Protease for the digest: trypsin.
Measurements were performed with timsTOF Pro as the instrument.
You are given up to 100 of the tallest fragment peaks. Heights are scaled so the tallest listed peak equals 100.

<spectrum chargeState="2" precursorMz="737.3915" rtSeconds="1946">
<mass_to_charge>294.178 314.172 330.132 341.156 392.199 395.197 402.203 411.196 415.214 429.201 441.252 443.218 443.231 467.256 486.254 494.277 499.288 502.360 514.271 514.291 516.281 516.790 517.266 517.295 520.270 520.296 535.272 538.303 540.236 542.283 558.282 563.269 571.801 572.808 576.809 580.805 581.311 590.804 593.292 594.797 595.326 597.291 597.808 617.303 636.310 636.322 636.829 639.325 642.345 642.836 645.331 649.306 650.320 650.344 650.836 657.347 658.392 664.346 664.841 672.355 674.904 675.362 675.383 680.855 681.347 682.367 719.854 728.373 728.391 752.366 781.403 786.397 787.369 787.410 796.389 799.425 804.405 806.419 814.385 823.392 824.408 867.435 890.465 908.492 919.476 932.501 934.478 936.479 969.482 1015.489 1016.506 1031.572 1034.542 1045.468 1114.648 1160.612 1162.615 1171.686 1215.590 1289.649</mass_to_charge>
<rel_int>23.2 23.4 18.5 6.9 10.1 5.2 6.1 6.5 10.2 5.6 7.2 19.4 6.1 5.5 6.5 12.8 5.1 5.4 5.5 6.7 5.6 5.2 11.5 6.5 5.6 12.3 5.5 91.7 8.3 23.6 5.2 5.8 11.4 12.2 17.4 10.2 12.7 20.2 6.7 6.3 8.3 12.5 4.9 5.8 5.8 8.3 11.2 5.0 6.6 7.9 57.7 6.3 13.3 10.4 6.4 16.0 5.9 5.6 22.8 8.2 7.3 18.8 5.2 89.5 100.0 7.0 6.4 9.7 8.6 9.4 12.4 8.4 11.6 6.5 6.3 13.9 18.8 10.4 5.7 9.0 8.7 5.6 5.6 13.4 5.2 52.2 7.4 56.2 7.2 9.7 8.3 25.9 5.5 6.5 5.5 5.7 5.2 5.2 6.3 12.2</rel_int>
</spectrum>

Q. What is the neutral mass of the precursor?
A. 1472.768 Da [(m/z − 1.00728) × 2].

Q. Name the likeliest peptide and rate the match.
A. IAEEVKEHPFFK
Reliability: confident, 99%

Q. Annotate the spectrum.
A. y4+ at 538.303, y11++ at 680.855, y10++ at 645.331, b8+ at 936.479, y7+ at 932.501, y8+ at 1031.572, b5+ at 542.283, b3+ at 314.172, y2+ at 294.178, b10++ at 590.804, b4+ at 443.218, y5+ at 675.362, y6+ at 804.405, internal AEE at 330.132, b7+ at 799.425, internal VKEH at 494.277, y9++ iso1 at 581.311, b7-H2O+ at 781.403, y4-H2O+ at 520.296, y10+ at 1289.649, y6-NH3+ at 787.369, b9++ at 517.266, y9-H2O++ at 571.801, y10-NH3++ at 636.829, y9++ at 580.805, internal PFF at 392.199, parent-H2O++ at 728.391, y6-H2O+ at 786.397, y10-H2O++ at 636.322, b9-NH3+ at 1016.506, y3+ at 441.252, a5+ at 514.291, internal EEVK at 486.254, y9+ at 1160.612, internal AEEV at 429.201, y8++ at 516.281, b11++ at 664.346

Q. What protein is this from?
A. G protein-coupled receptor kinase (XAT740_LOCUS46675, A0A816A7C3, Adineta ricciae), residues 452 to 463; it is shared, with other genes numbering 4.